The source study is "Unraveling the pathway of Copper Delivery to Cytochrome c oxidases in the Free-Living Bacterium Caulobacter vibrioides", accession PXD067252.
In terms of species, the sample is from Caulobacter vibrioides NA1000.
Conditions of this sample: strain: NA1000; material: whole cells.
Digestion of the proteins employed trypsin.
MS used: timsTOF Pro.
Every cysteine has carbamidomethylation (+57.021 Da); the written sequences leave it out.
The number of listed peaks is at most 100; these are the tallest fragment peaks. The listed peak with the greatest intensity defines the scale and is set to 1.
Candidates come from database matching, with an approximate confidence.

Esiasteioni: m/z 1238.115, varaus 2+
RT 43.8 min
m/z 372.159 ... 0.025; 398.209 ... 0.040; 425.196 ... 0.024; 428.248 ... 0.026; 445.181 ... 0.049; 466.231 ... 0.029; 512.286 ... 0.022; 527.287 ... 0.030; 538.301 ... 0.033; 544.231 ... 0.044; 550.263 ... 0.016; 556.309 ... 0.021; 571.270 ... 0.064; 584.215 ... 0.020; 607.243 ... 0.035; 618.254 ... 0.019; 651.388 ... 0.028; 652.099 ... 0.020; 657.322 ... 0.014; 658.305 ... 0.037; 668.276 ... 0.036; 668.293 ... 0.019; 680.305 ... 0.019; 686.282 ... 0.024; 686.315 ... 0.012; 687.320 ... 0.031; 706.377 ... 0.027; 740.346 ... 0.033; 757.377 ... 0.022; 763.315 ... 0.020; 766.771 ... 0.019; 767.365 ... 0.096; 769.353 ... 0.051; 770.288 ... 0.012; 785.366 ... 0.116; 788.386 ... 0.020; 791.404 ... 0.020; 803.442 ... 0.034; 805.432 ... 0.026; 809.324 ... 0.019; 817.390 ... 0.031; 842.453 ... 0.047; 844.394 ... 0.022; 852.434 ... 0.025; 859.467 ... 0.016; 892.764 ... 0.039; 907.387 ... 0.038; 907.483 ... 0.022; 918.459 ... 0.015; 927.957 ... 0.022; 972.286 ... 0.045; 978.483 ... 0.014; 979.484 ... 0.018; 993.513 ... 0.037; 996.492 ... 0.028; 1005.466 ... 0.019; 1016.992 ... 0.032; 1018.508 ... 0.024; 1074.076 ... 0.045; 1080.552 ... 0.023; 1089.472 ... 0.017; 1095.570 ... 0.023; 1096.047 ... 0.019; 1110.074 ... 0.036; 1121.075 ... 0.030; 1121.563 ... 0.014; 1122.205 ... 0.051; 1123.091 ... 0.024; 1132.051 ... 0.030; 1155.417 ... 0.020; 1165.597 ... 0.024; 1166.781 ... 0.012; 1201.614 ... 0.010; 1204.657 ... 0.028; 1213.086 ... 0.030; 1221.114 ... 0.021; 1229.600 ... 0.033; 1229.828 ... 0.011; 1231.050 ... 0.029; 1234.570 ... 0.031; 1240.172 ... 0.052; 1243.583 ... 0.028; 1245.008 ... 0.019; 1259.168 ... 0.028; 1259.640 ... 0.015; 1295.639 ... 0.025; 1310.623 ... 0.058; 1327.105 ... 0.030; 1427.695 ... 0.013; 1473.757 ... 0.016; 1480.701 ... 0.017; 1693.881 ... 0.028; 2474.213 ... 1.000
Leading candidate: EEALQDVPIAVSAFSQDSLEAQK (confidence 90%)
Modifications: none
Monoisotopic mass: 2474.2177 Da
Bonds covered: 6 of 22
Protein match: TonB-dependent receptor (CCNA_03263, A0A0H3CCQ2)
Location: 47-69
Species: Caulobacter vibrioides
Order not shown by the fragments: E1-Q5, D6-V7, P8-I9, A10-V11, S12-F14, Q16-K23
Fragment annotation:
- 425.196: b4-H2O
- 571.270: b5
- 668.293: b6-H2O
- 767.365: b7-H2O
- 785.366: b7
- 918.459: y8
- 978.483: b9-NH3
- 1005.466: y9
- 1165.597: b11
- 1229.600: precursor-NH3++
- 1310.623: y12
- 1480.701: y14